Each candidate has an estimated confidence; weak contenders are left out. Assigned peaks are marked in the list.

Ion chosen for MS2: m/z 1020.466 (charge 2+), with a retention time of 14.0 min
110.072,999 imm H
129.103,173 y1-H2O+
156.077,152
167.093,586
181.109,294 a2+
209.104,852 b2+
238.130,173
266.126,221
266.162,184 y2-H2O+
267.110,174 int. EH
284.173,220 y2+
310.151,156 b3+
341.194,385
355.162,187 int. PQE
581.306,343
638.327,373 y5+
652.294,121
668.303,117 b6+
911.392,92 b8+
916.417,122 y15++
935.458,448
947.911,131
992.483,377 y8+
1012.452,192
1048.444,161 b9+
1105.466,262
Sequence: HATKDDNEHPQEPAE[+57.0215]HK
Confidence: 0.10
Lower-ranked matches: HATKDDNEH[+57.0215]PQEPAEHK (0.10); HATKDDNEHPQEPAEH[+57.0215]K (0.05)
Positional isomers that this scan does not fully resolve.
Precursor neutral mass: 2038.917 Da

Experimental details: The biological material was derived from Equus caballus. The sample: material: synovial fluid; extract: native (no depletion). The protein sample was treated with trypsin for digestion. Instrument | Q Exactive.